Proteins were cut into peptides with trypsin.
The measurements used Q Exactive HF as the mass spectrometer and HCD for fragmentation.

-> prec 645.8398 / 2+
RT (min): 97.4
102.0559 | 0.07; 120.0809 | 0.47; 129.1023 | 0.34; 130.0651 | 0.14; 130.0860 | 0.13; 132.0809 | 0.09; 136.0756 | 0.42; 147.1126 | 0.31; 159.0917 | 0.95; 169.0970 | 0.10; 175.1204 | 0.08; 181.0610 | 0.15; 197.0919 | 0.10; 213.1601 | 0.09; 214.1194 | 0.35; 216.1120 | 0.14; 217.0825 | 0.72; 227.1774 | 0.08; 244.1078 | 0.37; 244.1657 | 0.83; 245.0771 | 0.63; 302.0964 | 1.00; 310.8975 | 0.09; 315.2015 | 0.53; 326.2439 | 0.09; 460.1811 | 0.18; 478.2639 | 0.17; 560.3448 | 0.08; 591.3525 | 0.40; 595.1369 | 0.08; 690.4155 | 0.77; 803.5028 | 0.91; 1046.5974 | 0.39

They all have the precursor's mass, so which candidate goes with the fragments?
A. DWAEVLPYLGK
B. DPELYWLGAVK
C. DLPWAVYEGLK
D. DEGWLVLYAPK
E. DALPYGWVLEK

D - DEGWLVLYAPK. b and y ions matched: 2 for A, 2 for B, 1 for C, 10 for D and 1 for E.

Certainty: very strong, 99%
Assignments: 147.1126 y1 | 244.1657 y2 | 315.2015 y3 | 478.2639 y4 | 591.3525 y5 | 690.4155 y6 | 803.5028 y7 | 1046.5974 y9 | 245.0771 b2 | 302.0964 b3 | 129.1023 y1-H2O | 130.0860 y1-NH3 | 217.0825 a2 | 169.0970 int AP | 213.1601 int LV | 216.1120 int GW-CO | 244.1078 int GW | 326.2439 int LVL | 102.0559 Imm-E | 136.0756 Imm-Y | 159.0917 Imm-W